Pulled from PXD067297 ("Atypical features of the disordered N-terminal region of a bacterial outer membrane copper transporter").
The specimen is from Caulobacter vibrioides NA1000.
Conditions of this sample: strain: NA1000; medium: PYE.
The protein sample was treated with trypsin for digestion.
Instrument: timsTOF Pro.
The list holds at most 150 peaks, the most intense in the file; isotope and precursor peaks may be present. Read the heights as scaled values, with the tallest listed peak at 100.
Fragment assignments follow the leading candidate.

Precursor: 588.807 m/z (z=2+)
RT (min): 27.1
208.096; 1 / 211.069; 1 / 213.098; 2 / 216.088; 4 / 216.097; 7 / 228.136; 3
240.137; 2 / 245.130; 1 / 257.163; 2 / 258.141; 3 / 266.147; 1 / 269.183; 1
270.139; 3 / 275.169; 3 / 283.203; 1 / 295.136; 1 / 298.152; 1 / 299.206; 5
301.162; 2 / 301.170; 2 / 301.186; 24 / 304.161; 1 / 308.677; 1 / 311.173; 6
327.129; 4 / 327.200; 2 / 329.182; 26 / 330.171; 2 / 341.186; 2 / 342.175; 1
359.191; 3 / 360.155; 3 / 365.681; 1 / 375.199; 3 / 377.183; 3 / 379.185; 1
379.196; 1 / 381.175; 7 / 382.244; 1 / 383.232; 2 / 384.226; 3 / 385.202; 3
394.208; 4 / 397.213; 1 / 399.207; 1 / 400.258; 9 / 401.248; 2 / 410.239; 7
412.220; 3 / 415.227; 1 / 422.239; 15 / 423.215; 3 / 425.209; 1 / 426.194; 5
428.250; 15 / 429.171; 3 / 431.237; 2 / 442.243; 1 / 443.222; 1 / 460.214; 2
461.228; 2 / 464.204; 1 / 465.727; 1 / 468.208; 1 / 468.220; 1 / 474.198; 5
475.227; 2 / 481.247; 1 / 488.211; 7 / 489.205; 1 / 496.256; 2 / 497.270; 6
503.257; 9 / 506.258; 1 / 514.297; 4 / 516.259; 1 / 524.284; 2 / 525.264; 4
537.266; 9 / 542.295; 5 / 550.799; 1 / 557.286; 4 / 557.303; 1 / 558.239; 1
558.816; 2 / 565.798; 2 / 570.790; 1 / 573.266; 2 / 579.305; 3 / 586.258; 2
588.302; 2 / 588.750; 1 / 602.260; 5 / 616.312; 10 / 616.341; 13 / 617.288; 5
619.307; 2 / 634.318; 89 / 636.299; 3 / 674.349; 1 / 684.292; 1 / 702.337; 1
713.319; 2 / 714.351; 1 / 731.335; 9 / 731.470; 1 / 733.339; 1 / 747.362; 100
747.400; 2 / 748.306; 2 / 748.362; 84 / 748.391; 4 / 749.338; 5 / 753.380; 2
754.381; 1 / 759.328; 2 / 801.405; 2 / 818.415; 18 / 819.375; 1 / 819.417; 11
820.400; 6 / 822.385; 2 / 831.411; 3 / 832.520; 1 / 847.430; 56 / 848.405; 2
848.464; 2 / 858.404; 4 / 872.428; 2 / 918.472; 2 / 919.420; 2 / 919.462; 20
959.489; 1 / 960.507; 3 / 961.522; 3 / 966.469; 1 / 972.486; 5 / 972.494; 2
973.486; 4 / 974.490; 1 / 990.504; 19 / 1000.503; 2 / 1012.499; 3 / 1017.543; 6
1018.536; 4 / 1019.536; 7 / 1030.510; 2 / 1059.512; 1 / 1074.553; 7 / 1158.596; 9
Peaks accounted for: y2 304.16 | y3 375.20 | y4 503.26 | y5 616.34 | y5^2 308.68 | y7 818.42 | y8 919.46 | y9 990.50 | b3 258.14 | b4 359.19 | b7 674.35 | y6-17^2 365.68 | y9-18 972.49 | b3-18 240.14 | b4-18 341.19 | b5-18 412.22 | y7 iso1 819.42
Top candidate: SVATAMIQAER
Assignment confidence: 0.90
Explained intensity: 13%; Bond coverage: 7 of 10; Protein match: TadC-related pilus assembly protein CpaH (cpaH, A0A0H3CC31); Protein's organism: Caulobacter vibrioides; Neutral mass: 1175.599 Da
Probably mixed in: TGGLVNPDFQK (2+), giving b3 216.10 | y2 275.17 | b4 329.18 | y3 422.24 | b5 428.25 | y4 537.27 | b6 542.30 | y5 634.32 | y6 748.36 | y7 847.43 | y8 960.51 | y10 1074.55